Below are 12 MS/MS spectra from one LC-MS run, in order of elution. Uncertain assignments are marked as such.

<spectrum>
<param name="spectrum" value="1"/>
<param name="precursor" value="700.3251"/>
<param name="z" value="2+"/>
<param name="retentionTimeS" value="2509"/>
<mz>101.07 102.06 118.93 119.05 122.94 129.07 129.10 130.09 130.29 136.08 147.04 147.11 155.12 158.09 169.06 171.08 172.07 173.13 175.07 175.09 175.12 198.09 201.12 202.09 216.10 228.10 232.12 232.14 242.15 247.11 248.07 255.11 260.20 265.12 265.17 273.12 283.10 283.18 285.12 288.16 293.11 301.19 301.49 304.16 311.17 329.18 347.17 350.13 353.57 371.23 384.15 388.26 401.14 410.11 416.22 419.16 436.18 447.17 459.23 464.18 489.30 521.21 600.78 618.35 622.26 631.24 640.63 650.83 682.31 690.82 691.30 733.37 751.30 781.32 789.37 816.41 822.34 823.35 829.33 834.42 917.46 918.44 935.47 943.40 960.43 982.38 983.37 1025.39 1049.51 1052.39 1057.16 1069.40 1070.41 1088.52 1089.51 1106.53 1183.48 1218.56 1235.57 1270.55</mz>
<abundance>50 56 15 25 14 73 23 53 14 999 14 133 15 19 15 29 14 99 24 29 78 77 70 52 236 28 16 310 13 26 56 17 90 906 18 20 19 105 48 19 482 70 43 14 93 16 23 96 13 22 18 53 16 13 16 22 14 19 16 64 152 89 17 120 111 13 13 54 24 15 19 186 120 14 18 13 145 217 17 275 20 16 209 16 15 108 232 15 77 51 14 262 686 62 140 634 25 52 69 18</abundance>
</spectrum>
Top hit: YEGNTTDETQIK as its M+1 isotope
Confidence: high, 99%
Other candidates: n/a
Modified residues: none
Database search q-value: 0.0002
Residues the ladder does not order: none
What each peak is:
147.11 y1
260.20 y2
388.26 y3
489.30 y4
618.35 y5
733.37 y6
834.42 y7
935.47 y8
1049.51 y9
1106.53 y10
1235.57 y11
293.11 b2
350.13 b3
129.10 y1-H2O
130.09 y1-NH3
371.23 y3-NH3
816.41 y7-H2O
917.46 y8-H2O
918.44 y8-NH3
459.23 y8-H2O 2+
1088.52 y10-H2O
1089.51 y10-NH3
1218.56 y11-NH3
265.12 a2
690.82 precursor-H2O 2+
691.30 precursor-NH3 2+
172.07 internal GN
198.09 internal NT-H2O
216.10 internal NT
242.15 internal QI
255.11 internal GNT-H2O
273.12 internal GNT
101.07 immonium Q
102.06 immonium E
136.08 immonium Y

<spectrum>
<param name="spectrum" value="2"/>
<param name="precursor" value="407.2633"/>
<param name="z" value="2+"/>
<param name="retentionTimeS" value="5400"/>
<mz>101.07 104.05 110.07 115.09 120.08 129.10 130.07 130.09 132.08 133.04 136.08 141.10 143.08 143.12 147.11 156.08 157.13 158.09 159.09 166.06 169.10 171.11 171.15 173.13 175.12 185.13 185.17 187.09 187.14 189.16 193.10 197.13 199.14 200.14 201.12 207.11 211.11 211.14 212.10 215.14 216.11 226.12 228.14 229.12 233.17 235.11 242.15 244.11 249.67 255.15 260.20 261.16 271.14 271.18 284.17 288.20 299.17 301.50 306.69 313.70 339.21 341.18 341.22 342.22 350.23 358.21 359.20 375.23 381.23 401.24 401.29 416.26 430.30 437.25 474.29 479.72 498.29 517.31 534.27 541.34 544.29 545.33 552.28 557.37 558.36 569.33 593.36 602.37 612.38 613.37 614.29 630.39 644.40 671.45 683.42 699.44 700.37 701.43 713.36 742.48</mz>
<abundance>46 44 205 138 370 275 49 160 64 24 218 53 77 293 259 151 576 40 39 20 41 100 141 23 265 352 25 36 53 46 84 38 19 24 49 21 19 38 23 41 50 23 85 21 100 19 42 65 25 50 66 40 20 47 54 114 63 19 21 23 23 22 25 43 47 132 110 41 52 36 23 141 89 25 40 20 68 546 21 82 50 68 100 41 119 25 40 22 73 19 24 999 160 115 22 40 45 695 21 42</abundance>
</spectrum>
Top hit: AAIQGLLK
Confidence: medium, 70%
Other candidates: AALQGLLK (very low, 10%); AAIQAVIK (very low, 10%)
What each peak is, assuming the first:
147.11 y1
260.20 y2
430.30 y4
558.36 y5
671.45 y6
742.48 y7
143.08 b2
129.10 y1-H2O
130.09 y1-NH3
541.34 y5-NH3
115.09 a2
101.07 immonium Q

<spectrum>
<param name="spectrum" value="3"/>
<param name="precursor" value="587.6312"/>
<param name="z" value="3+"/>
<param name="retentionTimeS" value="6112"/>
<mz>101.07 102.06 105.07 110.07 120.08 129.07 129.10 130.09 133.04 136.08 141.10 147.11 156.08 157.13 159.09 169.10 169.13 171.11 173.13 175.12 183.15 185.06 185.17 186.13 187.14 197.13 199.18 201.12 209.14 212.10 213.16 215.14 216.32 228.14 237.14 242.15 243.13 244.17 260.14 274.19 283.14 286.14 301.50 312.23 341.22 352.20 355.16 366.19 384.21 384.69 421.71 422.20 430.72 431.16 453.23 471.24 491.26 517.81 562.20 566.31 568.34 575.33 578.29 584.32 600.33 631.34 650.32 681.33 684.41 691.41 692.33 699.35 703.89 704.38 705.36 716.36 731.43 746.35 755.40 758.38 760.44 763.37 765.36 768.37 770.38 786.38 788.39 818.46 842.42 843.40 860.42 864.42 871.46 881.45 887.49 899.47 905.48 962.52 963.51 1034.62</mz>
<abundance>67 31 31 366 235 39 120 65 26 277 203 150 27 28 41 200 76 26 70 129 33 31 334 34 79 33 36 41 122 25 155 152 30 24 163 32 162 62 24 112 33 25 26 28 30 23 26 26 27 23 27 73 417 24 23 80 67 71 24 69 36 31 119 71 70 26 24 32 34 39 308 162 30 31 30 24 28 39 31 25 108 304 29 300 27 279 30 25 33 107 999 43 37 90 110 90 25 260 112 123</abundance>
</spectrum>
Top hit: HVFSLDSLPANSQTSR as its M+2 isotope
Confidence: high, 99%
Other candidates: n/a
Modified residues: none
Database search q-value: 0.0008
Residues the ladder does not order: H1-V2, Q13-S15
What each peak is:
175.12 y1
491.26 y4
578.29 y5
692.33 y6
763.37 y7
860.42 y8
430.72 y8 2+
237.14 b2
384.21 b3
471.24 b4
584.32 b5
699.35 b6
786.38 b7
899.47 b8
746.35 y7-NH3
842.42 y8-H2O
843.40 y8-NH3
421.71 y8-H2O 2+
422.20 y8-NH3 2+
366.19 b3-H2O
453.23 b4-H2O
566.31 b5-H2O
681.33 b6-H2O
768.37 b7-H2O
384.69 b7-H2O 2+
881.45 b8-H2O
209.14 a2
758.38 a7
871.46 a8
141.10 internal PA-CO
169.10 internal PA
173.13 internal SL-CO
201.12 internal SL
283.14 internal PAN
101.07 immonium Q
110.07 immonium H
120.08 immonium F

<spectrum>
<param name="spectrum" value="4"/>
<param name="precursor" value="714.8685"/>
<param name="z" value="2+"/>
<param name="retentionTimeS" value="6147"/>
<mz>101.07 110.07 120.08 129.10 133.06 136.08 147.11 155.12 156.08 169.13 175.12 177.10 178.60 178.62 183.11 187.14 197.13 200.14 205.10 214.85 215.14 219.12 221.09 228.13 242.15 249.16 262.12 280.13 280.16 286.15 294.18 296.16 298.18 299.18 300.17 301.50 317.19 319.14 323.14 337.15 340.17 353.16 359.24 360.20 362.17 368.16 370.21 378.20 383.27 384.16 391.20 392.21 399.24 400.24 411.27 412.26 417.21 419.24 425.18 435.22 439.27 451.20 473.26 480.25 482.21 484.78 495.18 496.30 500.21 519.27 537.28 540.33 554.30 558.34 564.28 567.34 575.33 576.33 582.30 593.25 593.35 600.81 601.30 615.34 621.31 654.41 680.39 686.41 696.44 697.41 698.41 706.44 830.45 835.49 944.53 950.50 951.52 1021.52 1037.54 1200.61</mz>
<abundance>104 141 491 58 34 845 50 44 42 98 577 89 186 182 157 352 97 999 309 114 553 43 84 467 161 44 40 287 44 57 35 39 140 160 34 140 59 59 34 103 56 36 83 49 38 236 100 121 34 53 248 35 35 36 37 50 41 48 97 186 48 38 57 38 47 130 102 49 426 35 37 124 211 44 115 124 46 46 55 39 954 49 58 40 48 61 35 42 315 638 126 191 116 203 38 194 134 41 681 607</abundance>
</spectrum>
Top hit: NLYSDEIPHALR as its M+1 isotope
Confidence: high, 99%
Other candidates: n/a
Modified residues: none
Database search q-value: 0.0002
Residues the ladder does not order: N1-L2, A10-L11
What each peak is:
175.12 y1
359.24 y3
496.30 y4
593.35 y5
706.44 y6
835.49 y7
950.50 y8
1037.54 y9
519.27 y9 2+
1200.61 y10
600.81 y10 2+
228.13 b2
391.20 b3
576.33 y5-NH3
200.14 a2
495.18 internal YSDE
110.07 immonium H
136.08 immonium Y
601.30 y10 2+ iso1

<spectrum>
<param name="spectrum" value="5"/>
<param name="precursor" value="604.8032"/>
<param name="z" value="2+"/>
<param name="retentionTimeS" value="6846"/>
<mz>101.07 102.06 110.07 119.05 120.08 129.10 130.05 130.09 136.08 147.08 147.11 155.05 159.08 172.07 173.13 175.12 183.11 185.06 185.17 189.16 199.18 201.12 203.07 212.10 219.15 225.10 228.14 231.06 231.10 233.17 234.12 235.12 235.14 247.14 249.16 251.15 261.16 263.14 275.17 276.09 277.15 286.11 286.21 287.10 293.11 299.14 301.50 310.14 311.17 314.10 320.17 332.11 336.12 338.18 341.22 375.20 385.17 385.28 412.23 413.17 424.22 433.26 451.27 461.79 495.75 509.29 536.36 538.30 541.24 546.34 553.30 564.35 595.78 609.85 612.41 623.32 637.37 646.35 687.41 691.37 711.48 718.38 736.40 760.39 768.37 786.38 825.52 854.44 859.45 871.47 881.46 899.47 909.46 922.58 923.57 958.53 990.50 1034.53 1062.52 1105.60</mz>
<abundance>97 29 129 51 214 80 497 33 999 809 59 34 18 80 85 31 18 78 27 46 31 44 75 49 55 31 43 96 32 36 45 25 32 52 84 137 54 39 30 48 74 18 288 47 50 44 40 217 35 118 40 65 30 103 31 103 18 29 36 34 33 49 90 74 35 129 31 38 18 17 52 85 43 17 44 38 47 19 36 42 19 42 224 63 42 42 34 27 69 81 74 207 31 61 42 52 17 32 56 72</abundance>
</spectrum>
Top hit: LHSLLGDYYQ
Confidence: high, 99%
Other candidates: n/a
Modified residues: none
Error: +3.7 ppm
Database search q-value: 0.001
Residues the ladder does not order: L1-H2, G6-D7
What each peak is:
147.08 y1
310.14 y2
251.15 b2
338.18 b3
451.27 b4
564.35 b5
736.40 b7
899.47 b8
1062.52 b9
130.05 y1-NH3
293.11 y2-NH3
320.17 b3-H2O
433.26 b4-H2O
546.34 b5-H2O
718.38 b7-H2O
881.46 b8-H2O
536.36 a5
871.47 a8
1034.53 a9
173.13 internal SL-CO
183.11 internal SL-H2O
201.12 internal SL
225.10 internal HS
336.12 internal GDY
101.07 immonium Q
110.07 immonium H
136.08 immonium Y

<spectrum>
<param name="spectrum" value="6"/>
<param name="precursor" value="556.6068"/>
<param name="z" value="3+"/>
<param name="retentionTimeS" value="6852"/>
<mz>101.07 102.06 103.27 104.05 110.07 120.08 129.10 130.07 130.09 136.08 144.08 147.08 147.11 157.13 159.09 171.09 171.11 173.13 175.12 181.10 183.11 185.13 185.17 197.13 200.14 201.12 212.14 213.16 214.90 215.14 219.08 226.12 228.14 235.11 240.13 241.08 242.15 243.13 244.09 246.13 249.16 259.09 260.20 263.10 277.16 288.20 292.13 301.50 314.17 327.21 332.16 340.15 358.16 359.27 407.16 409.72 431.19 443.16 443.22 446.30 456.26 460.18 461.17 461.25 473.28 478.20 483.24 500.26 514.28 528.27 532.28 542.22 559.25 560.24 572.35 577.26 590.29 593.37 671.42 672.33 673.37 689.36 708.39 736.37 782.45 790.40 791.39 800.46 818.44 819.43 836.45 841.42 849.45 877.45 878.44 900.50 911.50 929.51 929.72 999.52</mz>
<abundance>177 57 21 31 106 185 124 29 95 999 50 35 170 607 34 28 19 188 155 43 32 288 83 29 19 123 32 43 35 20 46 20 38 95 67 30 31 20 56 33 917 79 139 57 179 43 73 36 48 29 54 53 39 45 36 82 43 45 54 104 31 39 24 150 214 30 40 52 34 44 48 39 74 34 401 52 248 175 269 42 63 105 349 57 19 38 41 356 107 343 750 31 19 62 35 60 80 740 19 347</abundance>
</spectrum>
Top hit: TVAM(ox)LMQSTVESAQR
Confidence: medium, 75%
Other candidates: TVAMLM(ox)QSTVESAQR (very low, 10%)
What each peak is, assuming the first:
175.12 y1
461.25 y4
590.29 y5
689.36 y6
790.40 y7
201.12 b2
532.28 b5
672.33 y6-NH3
183.11 b2-H2O
173.13 a2
101.07 immonium Q
102.06 immonium E
104.05 immonium M

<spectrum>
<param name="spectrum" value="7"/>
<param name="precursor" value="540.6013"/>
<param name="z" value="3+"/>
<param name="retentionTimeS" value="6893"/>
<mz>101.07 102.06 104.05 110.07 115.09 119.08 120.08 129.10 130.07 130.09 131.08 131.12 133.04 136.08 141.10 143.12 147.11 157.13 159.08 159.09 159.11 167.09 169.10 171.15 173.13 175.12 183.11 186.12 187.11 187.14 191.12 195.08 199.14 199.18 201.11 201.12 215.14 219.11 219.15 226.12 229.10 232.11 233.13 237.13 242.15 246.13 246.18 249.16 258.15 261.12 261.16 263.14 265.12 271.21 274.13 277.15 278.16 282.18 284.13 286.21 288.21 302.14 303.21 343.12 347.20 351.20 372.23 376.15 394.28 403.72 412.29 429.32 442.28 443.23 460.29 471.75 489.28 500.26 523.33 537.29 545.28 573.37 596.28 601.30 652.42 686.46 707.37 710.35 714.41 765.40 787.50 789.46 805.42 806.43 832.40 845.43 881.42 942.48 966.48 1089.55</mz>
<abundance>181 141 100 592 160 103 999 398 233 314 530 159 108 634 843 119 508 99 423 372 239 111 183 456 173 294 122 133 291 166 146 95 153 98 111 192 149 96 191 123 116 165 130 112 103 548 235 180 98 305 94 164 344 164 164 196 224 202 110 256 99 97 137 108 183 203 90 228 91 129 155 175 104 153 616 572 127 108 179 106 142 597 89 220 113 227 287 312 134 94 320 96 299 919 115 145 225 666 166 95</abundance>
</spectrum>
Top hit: SADSVAFPMLTHSTR
Confidence: fairly high, 85%
Other candidates: n/a
Modified residues: none
Error: +2.9 ppm
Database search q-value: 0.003
Residues the ladder does not order: S1-A2, D3-A6, M9-L10, H12-T14
What each peak is:
175.12 y1
500.26 y4
601.30 y5
845.43 y7
942.48 y8
471.75 y8 2+
1089.55 y9
545.28 y9 2+
159.08 b2
343.12 b4-H2O
131.08 a2
258.15 internal SVA
284.13 internal DSV-H2O
302.14 internal DSV
104.05 immonium M
110.07 immonium H
120.08 immonium F

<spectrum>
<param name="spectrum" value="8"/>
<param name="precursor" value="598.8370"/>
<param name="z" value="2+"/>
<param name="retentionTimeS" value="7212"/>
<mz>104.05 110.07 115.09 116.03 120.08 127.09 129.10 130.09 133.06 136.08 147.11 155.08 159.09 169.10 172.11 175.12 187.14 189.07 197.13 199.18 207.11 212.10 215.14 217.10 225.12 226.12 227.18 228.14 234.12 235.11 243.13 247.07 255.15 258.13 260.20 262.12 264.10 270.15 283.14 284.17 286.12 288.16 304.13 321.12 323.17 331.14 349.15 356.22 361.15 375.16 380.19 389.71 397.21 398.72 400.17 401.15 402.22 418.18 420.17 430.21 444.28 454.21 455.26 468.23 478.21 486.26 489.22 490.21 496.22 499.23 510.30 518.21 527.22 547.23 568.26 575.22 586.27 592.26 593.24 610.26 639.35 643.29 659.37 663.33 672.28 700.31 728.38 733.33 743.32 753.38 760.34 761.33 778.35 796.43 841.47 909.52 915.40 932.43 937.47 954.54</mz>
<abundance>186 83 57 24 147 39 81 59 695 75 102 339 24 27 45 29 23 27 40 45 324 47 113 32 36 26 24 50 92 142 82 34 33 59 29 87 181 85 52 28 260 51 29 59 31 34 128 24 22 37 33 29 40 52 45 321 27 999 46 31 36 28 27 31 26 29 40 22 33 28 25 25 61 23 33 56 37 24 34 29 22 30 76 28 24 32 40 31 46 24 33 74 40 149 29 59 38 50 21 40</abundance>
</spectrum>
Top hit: SSIIHTNPSLK
Confidence: fairly high, 85%
Other candidates: n/a
Modified residues: none
Error: +2.8 ppm
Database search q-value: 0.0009
Residues the ladder does not order: S1-I3, P8-S9
What each peak is:
147.11 y1
260.20 y2
444.28 y4
659.37 y6
796.43 y7
398.72 y7 2+
909.52 y8
455.26 y8 2+
288.16 b3
639.35 b6
753.38 b7
937.47 b9
129.10 y1-H2O
130.09 y1-NH3
389.71 y7-H2O 2+
270.15 b3-H2O
110.07 immonium H

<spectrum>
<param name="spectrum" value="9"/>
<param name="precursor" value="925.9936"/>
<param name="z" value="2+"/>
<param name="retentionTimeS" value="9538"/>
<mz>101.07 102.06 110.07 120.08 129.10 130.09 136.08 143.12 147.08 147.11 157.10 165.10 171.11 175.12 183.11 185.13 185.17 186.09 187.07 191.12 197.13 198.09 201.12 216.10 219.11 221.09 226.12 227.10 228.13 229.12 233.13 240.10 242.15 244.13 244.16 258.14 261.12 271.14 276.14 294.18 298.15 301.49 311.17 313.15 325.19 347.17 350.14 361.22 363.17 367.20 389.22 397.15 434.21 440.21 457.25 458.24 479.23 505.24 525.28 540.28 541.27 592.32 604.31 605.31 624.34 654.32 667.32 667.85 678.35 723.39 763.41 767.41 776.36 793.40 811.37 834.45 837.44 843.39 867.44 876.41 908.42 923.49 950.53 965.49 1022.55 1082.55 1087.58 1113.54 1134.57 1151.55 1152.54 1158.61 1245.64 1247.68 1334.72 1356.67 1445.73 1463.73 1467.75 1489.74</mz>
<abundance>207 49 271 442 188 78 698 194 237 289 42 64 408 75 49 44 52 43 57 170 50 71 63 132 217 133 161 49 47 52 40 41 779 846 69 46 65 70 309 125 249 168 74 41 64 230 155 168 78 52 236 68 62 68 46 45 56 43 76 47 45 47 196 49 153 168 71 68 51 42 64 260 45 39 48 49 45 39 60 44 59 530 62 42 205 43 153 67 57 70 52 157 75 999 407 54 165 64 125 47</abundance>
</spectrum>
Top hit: AVAFQSPQVGVLENLHAA
Confidence: high, 99%
Other candidates: n/a
Modified residues: none
Error: +2.2 ppm
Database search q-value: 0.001
Residues the ladder does not order: A1-V2, P7-Q8, G10-V11, N14-L15, H16-A18
What each peak is:
298.15 y3
525.28 y5
654.32 y6
767.41 y7
923.49 y9
1022.55 y10
1247.68 y12
624.34 y12 2+
1334.72 y13
667.85 y13 2+
171.11 b2
242.15 b3
389.22 b4
604.31 b6
1445.73 y14-NH3
837.44 b16-NH3 2+
143.12 a2
361.22 a4
129.10 internal VG-CO
157.10 internal VG
191.12 internal AF-CO
198.09 internal QS-H2O
216.10 internal QS
219.11 internal AF
226.12 internal PQ
228.13 internal QV
276.14 internal FQ
313.15 internal QSP
325.19 internal PQV
347.17 internal AFQ
363.17 internal FQS
434.21 internal AFQS
101.07 immonium Q
102.06 immonium E
110.07 immonium H
120.08 immonium F

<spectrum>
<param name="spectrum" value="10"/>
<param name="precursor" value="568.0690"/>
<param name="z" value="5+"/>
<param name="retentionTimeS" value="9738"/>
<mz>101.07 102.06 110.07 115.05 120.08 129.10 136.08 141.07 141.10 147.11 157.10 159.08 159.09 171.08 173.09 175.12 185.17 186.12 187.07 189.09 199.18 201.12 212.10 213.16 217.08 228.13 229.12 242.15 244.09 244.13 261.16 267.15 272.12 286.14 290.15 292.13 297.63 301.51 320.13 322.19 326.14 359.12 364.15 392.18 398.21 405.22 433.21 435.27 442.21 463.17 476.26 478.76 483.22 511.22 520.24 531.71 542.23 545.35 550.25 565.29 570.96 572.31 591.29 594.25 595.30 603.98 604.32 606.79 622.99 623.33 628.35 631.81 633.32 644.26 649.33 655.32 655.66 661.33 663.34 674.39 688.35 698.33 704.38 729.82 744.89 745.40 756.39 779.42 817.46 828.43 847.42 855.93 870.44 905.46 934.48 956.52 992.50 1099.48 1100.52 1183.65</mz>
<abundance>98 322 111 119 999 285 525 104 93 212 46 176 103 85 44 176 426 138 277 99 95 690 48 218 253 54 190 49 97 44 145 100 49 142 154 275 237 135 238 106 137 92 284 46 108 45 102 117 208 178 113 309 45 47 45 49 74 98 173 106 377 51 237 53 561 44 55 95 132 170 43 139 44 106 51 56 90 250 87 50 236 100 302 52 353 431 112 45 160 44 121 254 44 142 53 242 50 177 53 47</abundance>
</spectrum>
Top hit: TDFFTGGEDGVAEK(cam)LITDSFNHHNK
Confidence: medium, 65%
Other candidates: TDFFTGGEDGVAE(cam)KLITDSFNHHNK (very low, 5%)
What each peak is, assuming the first:
147.11 y1
261.16 y2
398.21 y3
649.33 y5
442.21 y7 2+
1099.48 y9
550.25 y9 2+
606.79 y10 2+
663.34 y11 2+
855.93 y14 2+
570.96 y14 3+
905.46 y15 2+
603.98 y15 3+
622.99 y16 3+
661.33 y17 3+
217.08 b2
364.15 b3
511.22 b4
129.10 y1-H2O
244.13 y2-NH3
433.21 y7-H2O 2+
847.42 y14-NH3 2+
594.25 b5-H2O
189.09 a2
483.22 a4
228.13 internal GVA
244.09 internal GGE
272.12 internal DGV
359.12 internal GGED
102.06 immonium E
110.07 immonium H
120.08 immonium F
604.32 y15 3+ iso1

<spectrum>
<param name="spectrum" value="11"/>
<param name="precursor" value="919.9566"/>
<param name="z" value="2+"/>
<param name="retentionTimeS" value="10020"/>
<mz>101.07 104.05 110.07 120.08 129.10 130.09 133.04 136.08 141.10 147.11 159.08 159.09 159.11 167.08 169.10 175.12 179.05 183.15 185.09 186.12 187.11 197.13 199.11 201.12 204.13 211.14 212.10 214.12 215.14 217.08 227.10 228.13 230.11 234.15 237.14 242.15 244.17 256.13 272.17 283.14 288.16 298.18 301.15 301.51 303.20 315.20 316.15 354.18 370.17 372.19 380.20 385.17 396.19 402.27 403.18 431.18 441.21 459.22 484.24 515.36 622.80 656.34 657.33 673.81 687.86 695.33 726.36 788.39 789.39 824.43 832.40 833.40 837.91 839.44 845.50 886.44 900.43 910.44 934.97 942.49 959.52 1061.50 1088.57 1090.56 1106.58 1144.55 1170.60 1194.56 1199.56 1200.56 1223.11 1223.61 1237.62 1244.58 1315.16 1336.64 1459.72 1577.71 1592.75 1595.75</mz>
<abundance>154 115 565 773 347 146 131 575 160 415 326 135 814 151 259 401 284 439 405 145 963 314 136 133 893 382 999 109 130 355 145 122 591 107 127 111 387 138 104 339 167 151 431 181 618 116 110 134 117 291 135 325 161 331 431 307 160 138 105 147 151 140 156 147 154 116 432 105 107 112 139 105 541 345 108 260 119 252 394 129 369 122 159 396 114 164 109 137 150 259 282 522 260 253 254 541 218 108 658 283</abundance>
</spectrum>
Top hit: SVTDVDMMNSGWLVVGK as its M+1 isotope
Confidence: fairly high, 90%
Other candidates: n/a
Modified residues: none
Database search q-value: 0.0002
Residues the ladder does not order: S1-V2, D6-M7, S10-W12
What each peak is:
147.11 y1
204.13 y2
303.20 y3
402.27 y4
515.36 y5
845.50 y8
959.52 y9
1090.56 y10
1336.64 y12
187.11 b2
288.16 b3
403.18 b4
129.10 y1-H2O
130.09 y1-NH3
186.12 y2-H2O
169.10 b2-H2O
385.17 b4-H2O
484.24 b5-H2O
159.11 a2
910.44 precursor-H2O 2+
316.15 internal VTD
431.18 internal TDVD
104.05 immonium M
159.09 immonium W

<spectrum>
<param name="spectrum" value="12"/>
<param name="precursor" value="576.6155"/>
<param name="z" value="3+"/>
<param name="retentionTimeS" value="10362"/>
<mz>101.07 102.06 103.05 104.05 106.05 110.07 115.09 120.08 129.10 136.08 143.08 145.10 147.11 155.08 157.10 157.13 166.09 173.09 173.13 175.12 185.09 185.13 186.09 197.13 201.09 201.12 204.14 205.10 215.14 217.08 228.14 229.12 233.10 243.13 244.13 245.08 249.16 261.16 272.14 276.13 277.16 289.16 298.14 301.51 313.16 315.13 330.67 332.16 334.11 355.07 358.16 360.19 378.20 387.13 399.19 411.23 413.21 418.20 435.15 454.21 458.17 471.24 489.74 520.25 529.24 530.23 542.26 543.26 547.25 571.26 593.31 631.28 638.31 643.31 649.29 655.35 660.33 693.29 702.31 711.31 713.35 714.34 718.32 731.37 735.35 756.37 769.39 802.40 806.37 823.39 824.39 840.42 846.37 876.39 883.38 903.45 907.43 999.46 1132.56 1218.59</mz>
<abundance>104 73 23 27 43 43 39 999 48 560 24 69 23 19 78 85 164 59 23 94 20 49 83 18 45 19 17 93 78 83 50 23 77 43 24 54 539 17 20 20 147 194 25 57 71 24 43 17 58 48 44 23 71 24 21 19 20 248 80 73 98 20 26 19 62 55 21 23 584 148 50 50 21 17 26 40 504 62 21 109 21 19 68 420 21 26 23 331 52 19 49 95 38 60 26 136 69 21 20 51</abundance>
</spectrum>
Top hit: YITMSDLTAALEENR as its M+1 isotope
Confidence: high, 99%
Other candidates: n/a
Modified residues: none
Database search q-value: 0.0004
Residues the ladder does not order: Y1-I2, S5-D6
What each peak is:
175.12 y1
289.16 y2
418.20 y3
547.25 y4
660.33 y5
330.67 y5 2+
731.37 y6
802.40 y7
903.45 y8
1218.59 y11
277.16 b2
378.20 b3
711.31 b6
824.39 b7
272.14 y2-NH3
529.24 y4-H2O
643.31 y5-NH3
713.35 y6-H2O
714.34 y6-NH3
360.19 b3-H2O
693.29 b6-H2O
806.37 b7-H2O
907.43 b8-H2O
249.16 a2
115.09 internal AA-CO
143.08 internal AA
145.10 internal TA-CO
155.08 internal TA-H2O
157.13 internal AL-CO
173.09 internal TA
185.13 internal AL
197.13 internal IT-H2O
201.12 internal DL-CO
205.10 internal TM-CO
215.14 internal IT
229.12 internal DL
233.10 internal TM
243.13 internal LE
244.13 internal TAA
334.11 internal MSD
435.15 internal TMSD
102.06 immonium E
104.05 immonium M
136.08 immonium Y

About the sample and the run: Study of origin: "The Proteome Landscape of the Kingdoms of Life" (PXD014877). The sample: organism: Gallus gallus; fraction: high-pH fraction 7. Proteolysis: trypsin. Precursors were fragmented using HCD; instrument: Q Exactive.